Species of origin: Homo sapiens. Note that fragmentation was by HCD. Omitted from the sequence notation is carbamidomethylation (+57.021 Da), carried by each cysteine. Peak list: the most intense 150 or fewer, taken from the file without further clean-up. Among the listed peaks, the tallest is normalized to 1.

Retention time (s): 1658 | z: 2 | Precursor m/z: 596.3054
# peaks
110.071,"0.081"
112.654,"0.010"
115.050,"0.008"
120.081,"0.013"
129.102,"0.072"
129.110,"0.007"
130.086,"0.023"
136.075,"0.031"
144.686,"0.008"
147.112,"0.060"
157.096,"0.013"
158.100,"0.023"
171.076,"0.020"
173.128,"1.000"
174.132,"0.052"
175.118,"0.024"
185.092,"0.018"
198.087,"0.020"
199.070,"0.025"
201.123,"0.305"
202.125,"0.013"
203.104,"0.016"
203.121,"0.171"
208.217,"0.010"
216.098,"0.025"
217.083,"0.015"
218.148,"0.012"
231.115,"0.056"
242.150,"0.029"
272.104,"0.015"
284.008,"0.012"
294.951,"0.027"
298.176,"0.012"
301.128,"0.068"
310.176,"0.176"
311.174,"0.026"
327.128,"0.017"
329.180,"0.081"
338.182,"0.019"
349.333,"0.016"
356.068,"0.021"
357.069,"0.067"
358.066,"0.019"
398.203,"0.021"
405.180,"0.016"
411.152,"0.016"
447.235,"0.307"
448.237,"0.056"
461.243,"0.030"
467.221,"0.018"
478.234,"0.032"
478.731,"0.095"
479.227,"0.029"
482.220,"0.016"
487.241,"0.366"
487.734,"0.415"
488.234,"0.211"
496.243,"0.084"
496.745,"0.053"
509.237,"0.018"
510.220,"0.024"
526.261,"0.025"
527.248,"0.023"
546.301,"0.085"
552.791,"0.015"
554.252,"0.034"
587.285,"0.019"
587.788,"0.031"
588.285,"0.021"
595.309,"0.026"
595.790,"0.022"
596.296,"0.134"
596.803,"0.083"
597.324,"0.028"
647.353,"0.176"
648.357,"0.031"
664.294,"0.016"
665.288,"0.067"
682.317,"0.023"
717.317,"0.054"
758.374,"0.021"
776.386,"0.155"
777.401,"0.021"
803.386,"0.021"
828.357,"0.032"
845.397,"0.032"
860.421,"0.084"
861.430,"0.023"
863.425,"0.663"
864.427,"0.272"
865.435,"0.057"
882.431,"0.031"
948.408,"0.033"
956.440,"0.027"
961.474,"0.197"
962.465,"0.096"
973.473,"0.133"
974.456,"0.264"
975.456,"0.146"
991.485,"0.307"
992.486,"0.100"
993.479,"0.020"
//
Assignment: SLQSETVHYK - high, 99%
PTMs: none; Molecular formula: C52H82N14O18; Calculated mass: 1190.5932 Da; Precursor mass error: +2.6 ppm; Taxon: Homo sapiens; Precursor neutral mass: 1190.596 Da
Peak labels: a2 at 173.128; y7 at 863.425; y8-NH3^2 at 487.734; y8-H2O^2 at 487.241; y3 at 447.235; y8 at 991.485; b2 at 201.123; y7 iso1 at 864.427; y8-NH3 at 974.456; y8-NH3^2 iso1 at 488.234; y5 at 647.353; y2 at 310.176; y6 at 776.386; y8-NH3 iso1 at 975.456; y8-H2O at 973.473; y8 iso1 at 992.486; y4 at 546.301; y8^2 at 496.243; immonium H at 110.071; b3 at 329.180; y1-H2O at 129.102; int(HY) at 301.128; y1 at 147.112; y7 iso2 at 865.435; y3 iso1 at 448.237; y8^2 iso1 at 496.745; a2 iso1 at 174.132; y5 iso1 at 648.357; immonium Y at 136.075; precursor-NH3^2 at 587.788; b8 at 882.431; int(LQ) at 242.150; b3-H2O at 311.174; int(SE-H2O) at 199.070; int(QS) at 216.098; b5-H2O at 527.248; y1-NH3 at 130.086; b4-H2O at 398.203; precursor-NH3^2 iso1 at 588.285; y6-H2O at 758.374; int(QS-H2O) at 198.087; int(TVH) at 338.182; int(ETVH) at 467.221; y9^2 at 552.791; int(SE) at 217.083; b2 iso1 at 202.125